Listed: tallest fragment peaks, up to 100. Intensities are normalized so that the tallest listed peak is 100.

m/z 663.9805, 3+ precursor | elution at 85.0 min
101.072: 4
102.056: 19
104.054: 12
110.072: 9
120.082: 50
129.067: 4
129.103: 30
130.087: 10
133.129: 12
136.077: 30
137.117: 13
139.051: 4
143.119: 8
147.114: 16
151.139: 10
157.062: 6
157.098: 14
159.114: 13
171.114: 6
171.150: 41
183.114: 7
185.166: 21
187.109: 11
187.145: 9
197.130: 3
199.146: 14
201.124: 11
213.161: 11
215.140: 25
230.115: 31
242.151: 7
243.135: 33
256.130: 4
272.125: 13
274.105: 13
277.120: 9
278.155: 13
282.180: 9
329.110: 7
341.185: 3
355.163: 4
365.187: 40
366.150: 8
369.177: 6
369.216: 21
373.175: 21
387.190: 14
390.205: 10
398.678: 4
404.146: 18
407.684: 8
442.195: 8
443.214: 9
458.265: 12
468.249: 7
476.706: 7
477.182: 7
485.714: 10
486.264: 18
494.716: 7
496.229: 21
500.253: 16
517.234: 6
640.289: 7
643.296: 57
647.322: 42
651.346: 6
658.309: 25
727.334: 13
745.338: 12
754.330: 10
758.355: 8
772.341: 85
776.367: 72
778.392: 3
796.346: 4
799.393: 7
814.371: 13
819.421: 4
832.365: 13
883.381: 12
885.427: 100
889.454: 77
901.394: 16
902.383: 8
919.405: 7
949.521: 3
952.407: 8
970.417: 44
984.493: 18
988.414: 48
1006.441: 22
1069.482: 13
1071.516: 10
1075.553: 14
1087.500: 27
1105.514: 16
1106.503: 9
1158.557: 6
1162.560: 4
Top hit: VGDTLGDSSSSVLEFMSMK
Certainty: secure, 99%
Modified residues: none
Cleavages seen: 16 of 18
Organism: Homo sapiens
Measured neutral mass: 1988.920 Da
Order not shown by the fragments: V1-G2, G6-D7
Peaks accounted for: 885.427: y7, 772.341: y6, 643.296: y5, 120.082: imm. F, 988.414: b11-H2O, 365.187: y3, 243.135: int LE, 129.103: a2, 1087.500: b12-H2O, 658.309: b7, 215.140: int TL, 1006.441: b11, 373.175: b4, 496.229: y4, 185.166: int VL-CO, 102.056: imm. E, 486.264: b5, 984.493: y8, 147.114: y1, 901.394: b10-H2O, 1105.514: b12, 157.098: b2, 387.190: int GDTL, 832.365: b9, 278.155: y2, 159.114: int SV-CO, 274.105: int GDT, 727.334: b8-H2O, 814.371: b9-H2O, 272.125: b3, 104.054: imm. M, 745.338: b8, 458.265: a5, 213.161: int VL, 187.109: int SV, 1071.516: y9, 754.330: y6-H2O, 130.087: y1-NH3, 390.205: int LEF, 443.214: y7^2, 277.120: int EF, 187.145: int TL-CO, 366.150: int FMS, 143.119: int LG-CO, 468.249: b5-H2O, 640.289: b7-H2O, 919.405: b10, 1158.557: y10, 171.114: int LG, 355.163: b4-H2O, 197.130: int TL-H2O

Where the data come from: The specimen is from Homo sapiens. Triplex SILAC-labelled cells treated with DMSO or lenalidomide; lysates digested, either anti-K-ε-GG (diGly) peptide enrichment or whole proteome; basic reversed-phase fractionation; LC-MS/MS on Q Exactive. Enzymatic digestion was performed using trypsin. Fragmentation was carried out by HCD.